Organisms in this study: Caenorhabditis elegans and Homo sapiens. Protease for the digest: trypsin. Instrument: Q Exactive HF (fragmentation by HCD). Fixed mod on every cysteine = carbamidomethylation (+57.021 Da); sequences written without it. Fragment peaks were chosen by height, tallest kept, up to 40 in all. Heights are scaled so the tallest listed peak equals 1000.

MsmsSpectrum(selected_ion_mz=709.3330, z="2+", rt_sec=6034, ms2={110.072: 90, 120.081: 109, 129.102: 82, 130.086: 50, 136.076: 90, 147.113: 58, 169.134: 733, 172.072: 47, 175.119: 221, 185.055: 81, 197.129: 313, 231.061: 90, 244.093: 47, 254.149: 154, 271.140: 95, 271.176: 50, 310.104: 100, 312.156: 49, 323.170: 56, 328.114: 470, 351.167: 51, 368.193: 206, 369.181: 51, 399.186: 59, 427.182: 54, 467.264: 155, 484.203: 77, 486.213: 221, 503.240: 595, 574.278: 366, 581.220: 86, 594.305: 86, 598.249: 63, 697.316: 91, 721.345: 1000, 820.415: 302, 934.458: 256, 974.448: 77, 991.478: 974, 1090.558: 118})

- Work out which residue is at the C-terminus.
  Arginine (R).

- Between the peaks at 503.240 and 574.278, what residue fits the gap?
  Taking the difference yields 71.038, in agreement with alanine (A), residue mass 71.037.

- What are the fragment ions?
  {"imm F": 120.081, "int. PV-CO": 169.134, "int. GN": 172.072, "y1": 175.119, "int. PV": 197.129, "b2": 231.061, "int. PVG": 254.149, "int. VGN": 271.140, "b3-H2O": 310.104, "int. DPV": 312.156, "b3": 328.114, "int. PVGN": 368.193, "a4": 399.186, "b4": 427.182, "int. PVGNV": 467.264, "b5": 484.203, "y4-NH3": 486.213, "y4": 503.240, "y5": 574.278, "b6-NH3": 581.220, "y11^2+": 594.305, "b6": 598.249, "b7": 697.316, "y6": 721.345, "y7": 820.415, "y8": 934.458, "y9-NH3": 974.448, "y9": 991.478}

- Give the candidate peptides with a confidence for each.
  - DDPVGNVFAPCAR [very high]

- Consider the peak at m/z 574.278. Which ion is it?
  For m/z 574.278, the assignment is y5: the last 5 residues (APCAR), charge 1+.

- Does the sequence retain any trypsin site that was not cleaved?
  The peptide contains none.